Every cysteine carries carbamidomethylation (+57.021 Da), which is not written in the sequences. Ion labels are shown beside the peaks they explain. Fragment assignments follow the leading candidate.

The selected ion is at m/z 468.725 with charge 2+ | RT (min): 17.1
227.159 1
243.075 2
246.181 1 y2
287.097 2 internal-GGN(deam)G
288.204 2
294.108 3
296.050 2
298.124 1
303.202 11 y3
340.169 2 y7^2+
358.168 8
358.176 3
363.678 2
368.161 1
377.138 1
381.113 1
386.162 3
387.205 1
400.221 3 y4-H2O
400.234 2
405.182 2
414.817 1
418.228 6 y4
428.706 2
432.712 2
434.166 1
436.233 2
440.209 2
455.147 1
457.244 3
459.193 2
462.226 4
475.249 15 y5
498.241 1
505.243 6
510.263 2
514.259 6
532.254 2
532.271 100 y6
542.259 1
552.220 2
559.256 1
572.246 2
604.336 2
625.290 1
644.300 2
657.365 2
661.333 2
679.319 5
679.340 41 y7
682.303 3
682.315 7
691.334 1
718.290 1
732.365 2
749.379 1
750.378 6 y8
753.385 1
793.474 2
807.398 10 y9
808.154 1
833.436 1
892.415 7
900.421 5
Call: EGAFGGN(deam)GVK - 99%
PTMs: deamidation on N7 | Molecular formula: C40H61N11O15 | Matched intensity: 61% | Species: Caulobacter vibrioides | Precursor neutral mass: 935.435 Da | Order not shown by the fragments: V9-K10

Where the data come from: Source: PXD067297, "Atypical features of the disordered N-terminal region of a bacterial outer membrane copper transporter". Species sampled: Caulobacter vibrioides NA1000. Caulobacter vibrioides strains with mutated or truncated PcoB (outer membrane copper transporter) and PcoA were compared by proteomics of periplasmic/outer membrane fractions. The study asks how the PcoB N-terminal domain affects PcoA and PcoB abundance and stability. Experimental condition: strain: NA1000; medium: PYE. Cleavage enzyme: trypsin. Note that the instrument was timsTOF Pro.